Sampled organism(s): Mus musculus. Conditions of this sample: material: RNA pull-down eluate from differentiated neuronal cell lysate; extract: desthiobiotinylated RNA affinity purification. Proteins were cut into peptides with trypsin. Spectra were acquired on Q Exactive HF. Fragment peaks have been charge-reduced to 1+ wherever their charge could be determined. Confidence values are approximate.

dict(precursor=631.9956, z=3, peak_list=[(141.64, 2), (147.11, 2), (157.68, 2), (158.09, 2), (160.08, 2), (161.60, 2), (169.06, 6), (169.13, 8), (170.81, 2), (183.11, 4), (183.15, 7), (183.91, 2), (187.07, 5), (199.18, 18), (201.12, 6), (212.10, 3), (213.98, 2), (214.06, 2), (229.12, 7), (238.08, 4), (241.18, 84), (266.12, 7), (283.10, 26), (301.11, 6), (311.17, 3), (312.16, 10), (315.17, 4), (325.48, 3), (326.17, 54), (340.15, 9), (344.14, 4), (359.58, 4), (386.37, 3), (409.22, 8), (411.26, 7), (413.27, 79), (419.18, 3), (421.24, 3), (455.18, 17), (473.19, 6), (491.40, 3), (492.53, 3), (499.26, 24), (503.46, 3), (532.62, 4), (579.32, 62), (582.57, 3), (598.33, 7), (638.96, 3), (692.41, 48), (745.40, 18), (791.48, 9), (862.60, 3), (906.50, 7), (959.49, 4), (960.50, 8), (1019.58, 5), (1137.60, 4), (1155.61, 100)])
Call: EGNPLDIPVDVFVHQSK
Est. probability: 99%
Mods: none; Chemical formula: C85H132N22O27; Intensity explained: 36%; Source protein: Protein lin-28 homolog B (Lin28b, Q45KJ6); Location: 50-66; Species: Mus musculus
Marked peaks: 147.11 [y(1)]; 499.26 [y(4)]; 598.33 [y(5)]; 745.40 [y(6)]; 959.49 [y(8)]; 1155.61 [y(10)]; 187.07 [b(2)]; 301.11 [b(3)]; 1137.60 [y(10)-H2O]; 169.06 [b(2)-H2O]; 283.10 [b(3)-H2O]; 312.16 [PVD internal]; 326.17 [PLD internal]